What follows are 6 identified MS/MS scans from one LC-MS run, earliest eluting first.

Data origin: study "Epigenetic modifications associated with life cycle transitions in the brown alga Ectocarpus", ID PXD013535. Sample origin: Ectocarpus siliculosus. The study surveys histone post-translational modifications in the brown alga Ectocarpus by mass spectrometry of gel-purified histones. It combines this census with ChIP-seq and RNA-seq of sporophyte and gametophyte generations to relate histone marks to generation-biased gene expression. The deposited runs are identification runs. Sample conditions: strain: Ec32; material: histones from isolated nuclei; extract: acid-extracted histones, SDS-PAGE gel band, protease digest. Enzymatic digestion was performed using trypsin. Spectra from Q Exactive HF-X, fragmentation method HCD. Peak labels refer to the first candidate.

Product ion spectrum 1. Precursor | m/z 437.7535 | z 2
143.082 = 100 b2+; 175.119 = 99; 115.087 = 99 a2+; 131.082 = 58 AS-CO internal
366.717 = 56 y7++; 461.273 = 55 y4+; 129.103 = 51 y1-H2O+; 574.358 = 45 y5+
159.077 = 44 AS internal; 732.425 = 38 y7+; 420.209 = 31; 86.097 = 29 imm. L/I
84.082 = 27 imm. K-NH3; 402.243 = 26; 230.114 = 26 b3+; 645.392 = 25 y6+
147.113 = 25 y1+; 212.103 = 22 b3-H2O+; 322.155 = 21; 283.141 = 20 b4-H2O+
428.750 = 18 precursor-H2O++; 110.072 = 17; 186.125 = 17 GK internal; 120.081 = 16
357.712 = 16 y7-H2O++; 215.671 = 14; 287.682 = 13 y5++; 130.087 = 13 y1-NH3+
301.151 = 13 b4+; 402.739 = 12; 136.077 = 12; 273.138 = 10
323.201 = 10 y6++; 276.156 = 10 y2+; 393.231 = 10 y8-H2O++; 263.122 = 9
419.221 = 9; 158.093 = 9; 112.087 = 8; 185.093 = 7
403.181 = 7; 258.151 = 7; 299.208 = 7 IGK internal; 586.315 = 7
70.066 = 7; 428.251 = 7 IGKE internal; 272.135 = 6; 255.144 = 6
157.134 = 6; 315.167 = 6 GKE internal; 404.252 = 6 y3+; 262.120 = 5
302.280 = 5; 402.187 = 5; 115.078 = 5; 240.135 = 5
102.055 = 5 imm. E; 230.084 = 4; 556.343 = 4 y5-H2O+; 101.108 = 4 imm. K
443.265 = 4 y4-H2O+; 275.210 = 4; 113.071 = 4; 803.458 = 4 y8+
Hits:
  AASAIGKEK (confident, 99%)
Modified residues: none; Formula: C37H67N11O13; Precursor error: +0.5 ppm; Intensity explained: 70%

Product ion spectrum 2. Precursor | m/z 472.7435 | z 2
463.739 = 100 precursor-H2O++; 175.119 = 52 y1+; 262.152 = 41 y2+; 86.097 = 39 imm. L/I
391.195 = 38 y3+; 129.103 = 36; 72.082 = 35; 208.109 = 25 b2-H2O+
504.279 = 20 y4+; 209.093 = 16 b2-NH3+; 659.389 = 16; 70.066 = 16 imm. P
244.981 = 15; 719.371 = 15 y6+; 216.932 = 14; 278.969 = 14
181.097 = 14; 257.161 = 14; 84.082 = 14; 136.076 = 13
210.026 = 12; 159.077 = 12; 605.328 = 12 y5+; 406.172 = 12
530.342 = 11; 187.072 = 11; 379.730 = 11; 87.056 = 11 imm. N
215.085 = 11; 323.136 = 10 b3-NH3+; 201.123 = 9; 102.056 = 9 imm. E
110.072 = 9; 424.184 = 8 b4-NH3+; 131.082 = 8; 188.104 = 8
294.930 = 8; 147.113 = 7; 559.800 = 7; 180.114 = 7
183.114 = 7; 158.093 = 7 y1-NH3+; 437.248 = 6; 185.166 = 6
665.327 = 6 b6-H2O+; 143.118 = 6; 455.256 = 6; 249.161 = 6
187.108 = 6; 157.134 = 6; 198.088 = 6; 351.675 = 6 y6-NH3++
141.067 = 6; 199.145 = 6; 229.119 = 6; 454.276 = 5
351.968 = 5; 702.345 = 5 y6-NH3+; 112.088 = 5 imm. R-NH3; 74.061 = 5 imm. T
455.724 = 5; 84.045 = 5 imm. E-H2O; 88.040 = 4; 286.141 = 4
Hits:
  QPNTIESR (confident, 99%)
Modified residues: none; Formula: C38H65N13O15; Precursor error: +0.1 ppm; Intensity explained: 52%

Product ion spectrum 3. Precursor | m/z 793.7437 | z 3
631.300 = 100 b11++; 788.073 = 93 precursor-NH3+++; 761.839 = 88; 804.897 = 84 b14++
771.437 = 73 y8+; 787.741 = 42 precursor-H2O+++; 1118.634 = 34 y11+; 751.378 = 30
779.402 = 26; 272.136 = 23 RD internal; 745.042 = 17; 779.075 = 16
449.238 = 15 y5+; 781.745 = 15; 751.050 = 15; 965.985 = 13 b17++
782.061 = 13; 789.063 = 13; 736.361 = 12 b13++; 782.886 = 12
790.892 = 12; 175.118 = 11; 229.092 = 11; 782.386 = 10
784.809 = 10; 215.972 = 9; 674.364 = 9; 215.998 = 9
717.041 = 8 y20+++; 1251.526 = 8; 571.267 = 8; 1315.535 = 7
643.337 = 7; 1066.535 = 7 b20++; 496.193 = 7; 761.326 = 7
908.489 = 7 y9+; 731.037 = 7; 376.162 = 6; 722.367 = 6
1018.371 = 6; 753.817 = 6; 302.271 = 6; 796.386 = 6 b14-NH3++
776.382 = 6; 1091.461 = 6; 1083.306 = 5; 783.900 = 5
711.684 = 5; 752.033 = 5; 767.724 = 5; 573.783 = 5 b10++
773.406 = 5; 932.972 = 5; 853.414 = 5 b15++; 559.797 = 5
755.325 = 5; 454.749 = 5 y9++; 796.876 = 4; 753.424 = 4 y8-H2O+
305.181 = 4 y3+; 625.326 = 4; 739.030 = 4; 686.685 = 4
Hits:
  TEREGVGFNRDPIHPPKGSGTK (probable, 90%)
Modified residues: none; Formula: C102H163N33O33; Precursor error: +0.1 ppm; Intensity explained: 53%

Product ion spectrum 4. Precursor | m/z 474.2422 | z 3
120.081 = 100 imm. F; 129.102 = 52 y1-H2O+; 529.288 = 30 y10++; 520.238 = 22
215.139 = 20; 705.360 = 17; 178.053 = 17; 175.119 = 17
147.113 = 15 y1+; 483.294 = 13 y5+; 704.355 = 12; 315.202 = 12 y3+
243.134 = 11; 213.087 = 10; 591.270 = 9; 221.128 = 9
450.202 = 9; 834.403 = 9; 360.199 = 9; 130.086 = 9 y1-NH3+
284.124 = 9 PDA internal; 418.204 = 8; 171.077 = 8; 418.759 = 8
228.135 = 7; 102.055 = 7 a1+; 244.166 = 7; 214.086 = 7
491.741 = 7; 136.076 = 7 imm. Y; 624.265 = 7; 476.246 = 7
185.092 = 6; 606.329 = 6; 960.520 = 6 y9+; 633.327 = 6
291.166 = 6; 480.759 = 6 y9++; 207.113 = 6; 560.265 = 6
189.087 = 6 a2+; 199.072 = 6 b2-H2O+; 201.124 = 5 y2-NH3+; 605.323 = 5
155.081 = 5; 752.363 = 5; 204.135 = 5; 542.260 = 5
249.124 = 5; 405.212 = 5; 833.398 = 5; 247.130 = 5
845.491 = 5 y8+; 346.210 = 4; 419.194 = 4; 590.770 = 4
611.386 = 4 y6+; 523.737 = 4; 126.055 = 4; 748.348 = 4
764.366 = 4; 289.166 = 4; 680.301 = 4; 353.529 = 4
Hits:
  ESFPDAYKPAPAK (confident, 99%)
Modified residues: none; Formula: C66H97N15O20; Precursor error: +0.9 ppm; Intensity explained: 45%
Probable co-eluting peptide: KFEDIDTFM[+15.9949]KGM[+15.9949]ESGK, 4+, precursor 474.47. Ions: 204.135 -> y2+, 291.166 -> y3+, 405.212 -> b3+, 520.238 -> b4+, 624.265 -> y6+, 633.327 -> b5+, 748.348 -> b6+, 752.363 -> y7+

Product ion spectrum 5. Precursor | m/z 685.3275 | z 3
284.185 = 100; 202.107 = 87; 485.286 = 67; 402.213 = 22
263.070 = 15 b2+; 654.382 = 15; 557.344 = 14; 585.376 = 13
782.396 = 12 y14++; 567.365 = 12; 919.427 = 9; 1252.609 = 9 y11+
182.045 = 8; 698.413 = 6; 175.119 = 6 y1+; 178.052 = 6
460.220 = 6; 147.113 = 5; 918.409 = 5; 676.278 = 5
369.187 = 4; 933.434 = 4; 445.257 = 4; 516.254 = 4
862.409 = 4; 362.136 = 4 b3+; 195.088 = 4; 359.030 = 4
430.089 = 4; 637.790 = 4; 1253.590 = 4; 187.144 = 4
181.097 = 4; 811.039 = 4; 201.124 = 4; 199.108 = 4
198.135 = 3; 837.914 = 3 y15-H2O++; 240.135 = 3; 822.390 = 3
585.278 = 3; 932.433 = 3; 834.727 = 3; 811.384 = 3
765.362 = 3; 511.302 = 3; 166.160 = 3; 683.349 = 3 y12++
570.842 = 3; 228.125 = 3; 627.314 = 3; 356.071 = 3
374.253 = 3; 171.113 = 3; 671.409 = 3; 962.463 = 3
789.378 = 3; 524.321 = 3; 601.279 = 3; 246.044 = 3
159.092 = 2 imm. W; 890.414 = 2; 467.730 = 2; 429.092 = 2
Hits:
  DM[+15.9949]VEPTIGGSDYWANKVR (probable, 90%)
Modified residues: oxidation on M2; Formula: C89H136N24O30S; Precursor error: +1.5 ppm; Intensity explained: 10%

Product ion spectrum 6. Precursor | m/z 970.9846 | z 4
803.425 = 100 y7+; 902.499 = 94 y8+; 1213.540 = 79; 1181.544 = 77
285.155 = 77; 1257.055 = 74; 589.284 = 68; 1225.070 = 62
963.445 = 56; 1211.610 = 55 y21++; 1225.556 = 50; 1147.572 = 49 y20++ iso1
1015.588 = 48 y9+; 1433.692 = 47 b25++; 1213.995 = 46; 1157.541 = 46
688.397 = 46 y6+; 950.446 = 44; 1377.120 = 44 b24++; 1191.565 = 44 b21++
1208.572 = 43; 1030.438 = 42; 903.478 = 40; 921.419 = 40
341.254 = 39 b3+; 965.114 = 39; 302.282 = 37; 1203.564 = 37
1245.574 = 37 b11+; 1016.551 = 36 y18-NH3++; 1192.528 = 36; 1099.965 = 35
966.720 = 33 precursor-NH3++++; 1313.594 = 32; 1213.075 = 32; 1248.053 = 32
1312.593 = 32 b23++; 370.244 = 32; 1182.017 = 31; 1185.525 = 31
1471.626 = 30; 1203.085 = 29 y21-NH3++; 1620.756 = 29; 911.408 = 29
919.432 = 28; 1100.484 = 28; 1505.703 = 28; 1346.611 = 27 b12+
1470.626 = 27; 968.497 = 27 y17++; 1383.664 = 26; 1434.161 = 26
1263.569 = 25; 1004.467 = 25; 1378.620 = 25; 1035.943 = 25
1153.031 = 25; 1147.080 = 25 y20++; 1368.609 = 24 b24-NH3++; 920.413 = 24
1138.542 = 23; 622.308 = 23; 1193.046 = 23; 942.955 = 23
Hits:
  LKVATETEDEETIEDEINHGQLEELLVDGKNELK (probable, 90%)
Modified residues: none; Formula: C165H270N42O65; Precursor error: -0.5 ppm; Intensity explained: 33%